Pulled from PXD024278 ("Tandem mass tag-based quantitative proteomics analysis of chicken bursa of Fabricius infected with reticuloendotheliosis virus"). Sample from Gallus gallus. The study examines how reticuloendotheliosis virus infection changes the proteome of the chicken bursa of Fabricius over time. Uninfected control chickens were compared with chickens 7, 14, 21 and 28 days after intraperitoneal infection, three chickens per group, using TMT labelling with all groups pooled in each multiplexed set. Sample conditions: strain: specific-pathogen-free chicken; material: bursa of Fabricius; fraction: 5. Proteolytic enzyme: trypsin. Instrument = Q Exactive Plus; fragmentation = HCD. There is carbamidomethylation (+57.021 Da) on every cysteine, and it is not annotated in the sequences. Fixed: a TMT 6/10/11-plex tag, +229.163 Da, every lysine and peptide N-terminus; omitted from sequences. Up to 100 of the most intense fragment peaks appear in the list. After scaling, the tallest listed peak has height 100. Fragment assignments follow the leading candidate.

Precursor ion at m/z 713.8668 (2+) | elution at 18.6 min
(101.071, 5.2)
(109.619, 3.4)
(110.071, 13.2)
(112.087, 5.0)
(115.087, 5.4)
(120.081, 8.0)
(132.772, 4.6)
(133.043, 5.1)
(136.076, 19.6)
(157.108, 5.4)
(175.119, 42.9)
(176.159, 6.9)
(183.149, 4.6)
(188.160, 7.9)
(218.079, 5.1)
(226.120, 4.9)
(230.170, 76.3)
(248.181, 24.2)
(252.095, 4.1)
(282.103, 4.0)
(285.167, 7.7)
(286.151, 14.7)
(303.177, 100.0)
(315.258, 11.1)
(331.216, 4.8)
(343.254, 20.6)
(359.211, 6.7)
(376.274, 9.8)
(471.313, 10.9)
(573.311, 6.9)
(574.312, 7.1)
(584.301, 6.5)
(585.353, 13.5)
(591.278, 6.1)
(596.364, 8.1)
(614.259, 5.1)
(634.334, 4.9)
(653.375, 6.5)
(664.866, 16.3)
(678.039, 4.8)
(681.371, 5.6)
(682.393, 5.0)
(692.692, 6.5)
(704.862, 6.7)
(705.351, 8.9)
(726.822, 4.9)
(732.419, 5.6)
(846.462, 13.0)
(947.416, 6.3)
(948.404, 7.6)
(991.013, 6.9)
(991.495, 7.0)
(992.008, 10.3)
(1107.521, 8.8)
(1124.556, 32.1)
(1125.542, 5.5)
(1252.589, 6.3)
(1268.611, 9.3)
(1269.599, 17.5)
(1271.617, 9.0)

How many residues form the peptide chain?
Residues: 9.

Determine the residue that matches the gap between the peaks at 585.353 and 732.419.
The spacing comes out at 147.066. That corresponds to phenylalanine (F), residue mass 147.068.

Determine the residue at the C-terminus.
The residue is arginine (R).

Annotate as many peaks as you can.
mz,ion
175.119,y1
303.177,y2
343.254,b1
471.313,b2
585.353,b3
732.419,b4
846.462,b5
1124.556,b7
157.108,y1-H2O
285.167,y2-H2O
286.151,y2-NH3
1107.521,b7-NH3
315.258,a1
704.862,p-H2O^2
705.351,p-NH3^2
101.071,Imm-Q
112.087,Imm-R-NH3
120.081,Imm-F
136.076,Imm-Y
230.170,intact tag

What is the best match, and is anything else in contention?
LQNFNYDQR (confidence 99%)

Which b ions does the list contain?
b1, b2, b3, b4, b5 and b7.

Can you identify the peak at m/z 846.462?
The ion b5 accounts for m/z 846.462: the first 5 residues (LQNFN), charge 1+.